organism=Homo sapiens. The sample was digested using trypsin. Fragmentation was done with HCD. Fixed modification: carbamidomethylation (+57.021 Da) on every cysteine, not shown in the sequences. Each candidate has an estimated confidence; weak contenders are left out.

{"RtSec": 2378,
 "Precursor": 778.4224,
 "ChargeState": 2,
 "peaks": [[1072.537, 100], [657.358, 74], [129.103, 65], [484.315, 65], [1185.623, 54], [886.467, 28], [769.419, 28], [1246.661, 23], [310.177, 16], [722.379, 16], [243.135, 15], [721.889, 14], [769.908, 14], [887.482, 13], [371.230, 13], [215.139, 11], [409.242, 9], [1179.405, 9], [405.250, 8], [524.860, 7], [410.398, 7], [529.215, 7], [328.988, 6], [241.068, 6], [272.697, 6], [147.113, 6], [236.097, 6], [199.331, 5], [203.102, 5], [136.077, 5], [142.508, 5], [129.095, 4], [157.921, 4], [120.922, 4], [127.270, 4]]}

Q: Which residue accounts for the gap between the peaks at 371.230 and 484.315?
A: With a residue mass of 113.084, leucine or isoleucine (L/I) matches the gap of 113.085.

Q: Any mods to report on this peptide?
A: Nope.

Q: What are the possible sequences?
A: IEKIGEGTYGVVYK, near certain, 99%

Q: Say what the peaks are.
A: 1072.537 -> y10; 657.358 -> y12++; 129.103 -> y1-H2O; 484.315 -> b4; 1185.623 -> y11; 886.467 -> y8; 769.419 -> precursor-H2O++; 1246.661 -> b12; 310.177 -> y2; 243.135 -> b2; 721.889 -> y13++; 769.908 -> precursor-NH3++; 371.230 -> b3; 215.139 -> a2; 409.242 -> y3; 147.113 -> y1; 136.077 -> imm Y

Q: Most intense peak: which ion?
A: The signal at m/z 1072.537 is annotated y10: the last 10 residues (GEGTYGVVYK), charge 1+.

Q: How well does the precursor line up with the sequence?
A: Calculated m/z 778.4220 implies an error of +0.6 ppm.

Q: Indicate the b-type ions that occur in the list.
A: b2, b3, b4 and b12.